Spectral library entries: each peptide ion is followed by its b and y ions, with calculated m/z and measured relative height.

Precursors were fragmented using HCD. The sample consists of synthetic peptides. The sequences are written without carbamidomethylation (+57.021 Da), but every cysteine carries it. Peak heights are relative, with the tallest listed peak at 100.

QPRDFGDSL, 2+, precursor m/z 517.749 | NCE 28
132.102	93	y1
219.134	100	y2
334.161	4	y3
351.172	4	b6++
382.220	2	b3
408.685	5	b7++
452.201	46	b8++
453.719	4	y8++
497.247	4	b4
538.251	7	y5
644.315	5	b5
701.337	21	b6
809.379	7	y7
816.363	70	b7
903.396	59	b8
906.432	11	y8

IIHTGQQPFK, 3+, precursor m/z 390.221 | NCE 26
147.113	22	y1
196.121	17	y3++
227.175	4	b2
294.181	27	y2
325.685	32	b6++
364.234	13	b3
389.714	13	b7++
391.234	100	y3
465.282	4	b4
471.743	42	y8++
522.303	8	b5
528.285	48	y9++
647.351	3	y5
650.362	36	b6
704.373	9	y6
778.421	11	b7
805.420	23	y7

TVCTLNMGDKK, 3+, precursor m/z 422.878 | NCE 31
147.113	28	y1
201.123	68	b2
275.208	93	y2
361.154	7	b3
390.235	7	y3
447.256	66	y4
453.739	13	y8++
462.202	7	b4
533.755	48	y9++
578.297	75	y5
692.340	100	y6
805.424	88	y7
906.471	37	y8

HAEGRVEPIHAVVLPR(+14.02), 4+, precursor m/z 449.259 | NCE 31
189.135	6	y1
209.103	12	b2
276.138	1	b5++
286.187	14	y2
376.197	56	b10+++
390.193	14	b7++
399.271	21	y3
399.876	23	b11+++
403.256	9	y7++
432.898	7	b12+++
438.720	42	b8++
486.296	1	y13+++
495.262	100	b9++
498.340	62	y4
508.324	2	y9++
529.311	3	y14+++
552.990	7	y15+++
563.791	21	b10++
597.408	42	y5
599.310	10	b11++
648.844	3	b12++
668.445	35	y6
779.379	5	b7
805.504	3	y7
989.516	11	b9

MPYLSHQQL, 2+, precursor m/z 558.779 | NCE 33
132.102	14	y1
229.101	24	b2
260.160	15	y2
388.219	17	y3
392.164	53	b3
429.202	16	b7++
444.732	3	y7++
493.259	90	y8++
505.248	10	b4
525.278	47	y4
592.280	6	b5
612.310	73	y5
725.394	76	y6
729.339	17	b6
857.397	18	b7
888.457	100	y7
985.510	97	y8

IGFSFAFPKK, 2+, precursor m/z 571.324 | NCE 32
147.113	11	y1
171.113	27	b2
275.208	7	y2
318.181	8	b3
369.221	4	y6++
372.261	91	y3
405.213	5	b4
412.737	7	y7++
486.271	19	y8++
514.782	19	y9++
519.329	28	y4
590.366	31	y5
623.319	2	b6
737.434	43	y6
770.387	2	b7
824.466	81	y7
971.535	31	y8
1028.556	100	y9

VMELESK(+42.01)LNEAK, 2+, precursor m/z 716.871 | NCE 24
147.113	10	y1
218.150	18	y2
231.116	65	b2
347.193	11	y3
360.159	67	b3
416.232	3	y7++
461.235	34	y4
473.243	21	b4
480.753	4	y8++
537.295	10	y9++
574.320	33	y5
601.817	20	y10++
602.285	18	b5
667.337	31	y11++
689.317	4	b6
744.425	21	y6
831.457	89	y7
859.423	8	b7
960.500	100	y8
972.507	9	b8
1073.584	72	y9
1086.550	3	b9
1202.626	98	y10
1215.593	6	b10
1286.630	3	b11
1333.667	7	y11

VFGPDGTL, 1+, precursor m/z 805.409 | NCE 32
247.144	14	b2
304.166	14	b3
502.251	85	y5
516.245	9	b5
559.272	100	y6
706.341	19	y7

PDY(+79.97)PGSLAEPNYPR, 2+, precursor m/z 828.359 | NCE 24
213.087	4	b2
272.172	24	y2
435.235	3	y3
456.117	92	b3
600.804	8	y11++
610.191	7	b5
646.331	100	y5
697.223	4	b6
722.319	33	y12++
775.373	26	y6
846.410	35	y7
881.344	14	b8
959.495	15	y8
1010.387	60	b9
1046.526	3	y9
1103.548	7	y10
1200.601	89	y11
1384.546	8	b12
1443.630	3	y12

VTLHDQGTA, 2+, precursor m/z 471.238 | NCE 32
191.103	88	y2
201.123	63	b2
248.124	9	y3
376.183	8	y4
451.266	38	b4
566.293	64	b5
628.269	37	y6
694.352	40	b6
741.353	36	y7
751.373	100	b7
842.400	39	y8
852.421	13	b8

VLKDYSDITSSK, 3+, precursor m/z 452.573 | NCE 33
147.113	23	y1
161.092	2	y3++
211.616	3	y4++
213.160	9	b2
234.145	43	y2
321.177	44	y3
341.255	2	b3
369.187	2	y7++
411.206	2	b7++
422.225	100	y4
456.282	10	b4
535.309	32	y5
572.280	26	y10++
619.345	6	b5
628.822	5	y11++
650.336	26	y6
706.377	4	b6
737.368	15	y7
821.404	27	b7
900.431	15	y8
1015.458	43	y9
1143.553	2	y10

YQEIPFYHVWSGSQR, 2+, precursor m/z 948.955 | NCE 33
175.119	4	y1
292.129	62	b2
421.172	77	b3
447.231	4	y4
478.738	3	y8++
534.263	15	y5
560.270	4	y9++
633.804	3	y10++
682.331	31	y11++
720.342	29	y6
738.873	6	y12++
819.411	18	y7
956.470	25	y8
1078.499	3	b8
1119.533	12	y9
1177.568	2	b9
1266.601	7	y10
1363.647	100	b10
1476.738	5	y12
1605.781	4	y13

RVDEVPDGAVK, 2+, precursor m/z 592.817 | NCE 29
147.113	48	y1
246.181	27	y2
317.218	3	y3
371.204	18	b3
374.240	46	y4
406.201	3	b7++
434.712	11	b8++
470.230	8	b9++
489.267	2	y5
500.246	13	b4
586.320	20	y6
599.315	48	b5
685.388	5	y7
811.394	69	b7
814.430	10	y8
868.416	35	b8
929.457	3	y9
939.453	100	b9
1028.526	4	y10
1038.521	57	b10